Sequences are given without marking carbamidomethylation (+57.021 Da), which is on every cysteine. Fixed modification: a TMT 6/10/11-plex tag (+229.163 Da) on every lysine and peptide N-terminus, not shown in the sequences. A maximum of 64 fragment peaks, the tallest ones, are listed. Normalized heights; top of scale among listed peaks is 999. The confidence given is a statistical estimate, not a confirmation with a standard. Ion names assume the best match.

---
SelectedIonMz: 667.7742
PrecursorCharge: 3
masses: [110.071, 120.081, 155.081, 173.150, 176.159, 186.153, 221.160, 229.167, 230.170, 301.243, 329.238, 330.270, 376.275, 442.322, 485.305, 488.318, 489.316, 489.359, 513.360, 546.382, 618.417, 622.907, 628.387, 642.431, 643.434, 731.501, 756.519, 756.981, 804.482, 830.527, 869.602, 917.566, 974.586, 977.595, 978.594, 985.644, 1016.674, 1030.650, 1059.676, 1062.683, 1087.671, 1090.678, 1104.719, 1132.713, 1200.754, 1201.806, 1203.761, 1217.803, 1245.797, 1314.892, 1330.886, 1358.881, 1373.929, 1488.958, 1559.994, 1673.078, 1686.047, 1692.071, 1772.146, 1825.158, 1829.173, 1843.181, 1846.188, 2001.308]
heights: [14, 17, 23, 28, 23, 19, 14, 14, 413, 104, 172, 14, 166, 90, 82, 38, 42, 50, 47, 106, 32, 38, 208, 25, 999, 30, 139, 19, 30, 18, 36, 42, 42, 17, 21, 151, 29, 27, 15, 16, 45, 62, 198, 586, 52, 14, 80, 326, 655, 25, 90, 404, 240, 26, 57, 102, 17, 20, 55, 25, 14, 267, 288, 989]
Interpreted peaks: y1 +K 376.28 | y2 +L 489.36 | y3 +G 546.38 | y4 +P 643.43 | y5 +I 756.52 | y6 +I 869.60 | y7 +F 1016.67 | y8 +K 1373.93 | y9 +D 1488.96 | y10 +A 1559.99 | y11 +L 1673.08 | b1 +V 329.24 | b2 +L 442.32 | b3 +A 513.36 | b4 +D 628.39 | b5 +K 985.64 | b6 +F 1132.71 | b7 +I 1245.80 | b8 +I 1358.88 | b10++ +PG 756.98 | a1 301.24 | a6 1104.72 | a7 1217.80 | a8 1330.89 | p 2001.31 | int(PG) 155.08 | int(KFI) 618.42 | int(KFII) 731.50 | imm. F 120.08 | tag ion 230.17
Match: VLADKFIIPGLK, 0.99
Modified residues: only the fixed ones
Formula: C88[13C]12H168N17[15N]3O21
Calculated mass: 2000.3007 Da
Mass error: +0.1 ppm
Matched intensity: 81%
Bond coverage: 11 of 11
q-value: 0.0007
Protein match: Apolipoprotein B-100 (APOB, P04114)
Precursor neutral mass: 2000.301 Da
Order taken from the database: none

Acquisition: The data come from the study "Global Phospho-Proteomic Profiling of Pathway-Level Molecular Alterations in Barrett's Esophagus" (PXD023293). Organism(s): Homo sapiens. Sample details: material: esophageal biopsy; multiplexed: Barrett's esophagus, paired adjacent normal and non-Barrett's control biopsies. Cleavage enzyme: trypsin. The instrument used was Q Exactive HF-X. These are deconvoluted peaks, so an ion of higher charge, the precursor included, can appear at its 1+ m/z.